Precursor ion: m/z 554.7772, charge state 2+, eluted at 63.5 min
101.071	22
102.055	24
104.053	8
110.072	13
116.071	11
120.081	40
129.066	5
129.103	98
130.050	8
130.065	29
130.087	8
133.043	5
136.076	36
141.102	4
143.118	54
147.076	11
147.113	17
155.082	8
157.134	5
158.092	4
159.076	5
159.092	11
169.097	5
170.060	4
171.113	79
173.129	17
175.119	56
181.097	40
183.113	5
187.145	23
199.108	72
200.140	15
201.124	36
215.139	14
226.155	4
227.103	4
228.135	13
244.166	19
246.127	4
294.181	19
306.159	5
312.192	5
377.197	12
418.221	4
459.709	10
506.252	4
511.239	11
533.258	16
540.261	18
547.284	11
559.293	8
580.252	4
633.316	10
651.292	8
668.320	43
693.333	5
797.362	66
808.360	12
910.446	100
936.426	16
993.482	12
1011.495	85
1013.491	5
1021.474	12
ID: PTLEQYAMR
How sure: very high
Also possible: none close
Modifications: none
Chemical formula: C48H77N13O15S
Explained intensity: 56%
Cleavages seen: 8 of 8
Protein match: T-complex protein 1 subunit epsilon (CCT5, P48643)
Assignments: 175.119 y1, 306.159 y2, 377.197 y3, 540.261 y4, 668.320 y5, 797.362 y6, 910.446 y7, 1011.495 y8, 506.252 y8++, 199.108 b2, 312.192 b3, 158.092 y1-NH3, 651.292 y5-NH3, 993.482 y8-H2O, 181.097 b2-H2O, 294.181 b3-H2O, 171.113 a2, 187.145 int TL-CO, 215.139 int TL, 101.071 imm. Q, 102.055 imm. E, 104.053 imm. M, 136.076 imm. Y

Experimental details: Organism(s): Homo sapiens. How were the ions fragmented? By HCD.